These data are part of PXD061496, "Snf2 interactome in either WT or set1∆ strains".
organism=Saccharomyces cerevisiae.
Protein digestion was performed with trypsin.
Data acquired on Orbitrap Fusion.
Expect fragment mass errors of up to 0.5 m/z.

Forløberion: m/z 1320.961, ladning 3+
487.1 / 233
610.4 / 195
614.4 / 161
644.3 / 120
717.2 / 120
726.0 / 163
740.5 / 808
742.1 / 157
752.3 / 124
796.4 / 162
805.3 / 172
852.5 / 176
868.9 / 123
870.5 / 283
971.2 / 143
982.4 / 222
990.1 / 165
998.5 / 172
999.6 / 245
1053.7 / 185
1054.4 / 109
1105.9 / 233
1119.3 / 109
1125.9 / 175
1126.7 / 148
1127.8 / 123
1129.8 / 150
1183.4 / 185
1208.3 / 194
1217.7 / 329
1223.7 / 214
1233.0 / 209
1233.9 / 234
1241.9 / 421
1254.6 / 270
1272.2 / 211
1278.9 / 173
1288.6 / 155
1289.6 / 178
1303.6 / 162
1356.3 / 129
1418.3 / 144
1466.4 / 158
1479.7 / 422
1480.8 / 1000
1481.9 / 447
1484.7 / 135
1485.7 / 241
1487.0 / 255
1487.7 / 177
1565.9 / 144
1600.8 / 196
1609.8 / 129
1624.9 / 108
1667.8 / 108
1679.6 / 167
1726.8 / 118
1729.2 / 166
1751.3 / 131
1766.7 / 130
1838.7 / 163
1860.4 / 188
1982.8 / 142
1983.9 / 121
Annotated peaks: 740.5 (y12 2+), 1479.7 (y12), 1241.9 (b20 2+), 870.5 (y7), 1254.6 (y10), 852.5 (y7-H2O), 998.5 (y8), 990.1 (y16 2+), 614.4 (y5), 1418.3 (b23 2+), 1982.8 (b16), 1484.7 (b12), 1751.3 (y28 2+), 868.9 (y14 2+), 1983.9 (b16 isotope), 1726.8 (b14), 1054.4 (y17 2+)
Peptide: FQALQQQQQQQQNQQQQNQQ[+0.9840]PQQQQQQQQNPK
Match confidence: long shot, 25%
Also possible: FQALQQQQQQQQNQQQQN[+0.9840]QQPQQQQQQQQNPK (long shot, 25%); FQALQQQQQQQQNQQQQNQ[+0.9840]QPQQQQQQQQNPK (long shot, 15%); FQALQQQQQQQQNQQ[+0.9840]QQNQQPQQQQQQQQNPK (long shot, 5%)
Localization is not certain.